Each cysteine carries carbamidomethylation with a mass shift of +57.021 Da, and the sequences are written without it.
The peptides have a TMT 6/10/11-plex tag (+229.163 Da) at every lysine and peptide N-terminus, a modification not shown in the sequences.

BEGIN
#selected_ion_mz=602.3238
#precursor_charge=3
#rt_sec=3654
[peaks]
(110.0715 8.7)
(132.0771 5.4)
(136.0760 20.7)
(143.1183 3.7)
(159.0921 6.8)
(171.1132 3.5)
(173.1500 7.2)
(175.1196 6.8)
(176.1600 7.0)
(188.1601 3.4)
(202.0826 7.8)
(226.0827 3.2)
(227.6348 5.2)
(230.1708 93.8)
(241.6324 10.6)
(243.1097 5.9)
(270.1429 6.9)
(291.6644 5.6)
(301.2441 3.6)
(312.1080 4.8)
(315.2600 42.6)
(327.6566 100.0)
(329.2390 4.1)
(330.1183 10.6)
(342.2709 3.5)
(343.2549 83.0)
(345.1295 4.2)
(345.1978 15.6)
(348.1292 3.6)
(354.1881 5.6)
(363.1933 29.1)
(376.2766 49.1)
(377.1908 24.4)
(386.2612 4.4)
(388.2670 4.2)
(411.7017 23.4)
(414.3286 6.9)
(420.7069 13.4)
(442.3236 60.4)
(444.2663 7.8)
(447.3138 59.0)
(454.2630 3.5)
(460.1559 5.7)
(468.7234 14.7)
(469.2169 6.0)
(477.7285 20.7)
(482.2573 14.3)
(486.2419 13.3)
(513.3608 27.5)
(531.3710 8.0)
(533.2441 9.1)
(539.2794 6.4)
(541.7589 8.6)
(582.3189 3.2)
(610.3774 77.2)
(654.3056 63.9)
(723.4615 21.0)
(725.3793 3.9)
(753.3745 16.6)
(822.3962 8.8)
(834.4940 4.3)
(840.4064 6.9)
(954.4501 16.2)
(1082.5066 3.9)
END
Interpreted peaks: imm. H at 110.07 | imm. Y at 136.08 | int. SN at 202.08 | tag ion at 230.17 | b2++ at 241.63 | int. NQ at 243.11 | b3++ at 270.14 | b4++ at 327.66 | b1 at 345.20 | y1 at 376.28 | b5++ at 377.19 | b6-H2O++ at 411.70 | b6++ at 420.71 | y2 at 447.31 | a2 at 454.26 | b7-H2O++ at 468.72 | b7-NH3++ at 469.22 | b7++ at 477.73 | b2 at 482.26 | b8-NH3++ at 533.24 | b3 at 539.28 | b8++ at 541.76 | y3 at 610.38 | b4 at 654.31 | y4 at 723.46 | a5 at 725.38 | b5 at 753.37 | b6-H2O at 822.40 | y5-NH3 at 834.49 | b6 at 840.41 | b7 at 954.45 | b8 at 1082.51
Top candidate: DHGDVSNQLYAK
Reliability: secure, 99%
Calculated mass: 1803.9521 Da; Matched intensity: 65%; Backbone bonds with an ion: 11 of 11; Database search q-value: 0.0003; Species: Saccharomyces cerevisiae; Neutral mass: 1803.950 Da

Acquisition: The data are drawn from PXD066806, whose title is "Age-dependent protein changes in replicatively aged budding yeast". The sample originates from Saccharomyces cerevisiae. The study asks which nuclear proteins change in abundance in the earliest stages of replicative aging in budding yeast. Nuclei from young daughter cells (about 0-2 generations) and moderately aged mother cells (about 6-7 generations) from mini-chemostat aging devices were compared by TMT proteomics, with 5 biological replicates per group multiplexed together. Sample details: strain: BY4743 (diploid); material: isolated nuclei. The digesting enzyme was trypsin. The instrument used was Q Exactive.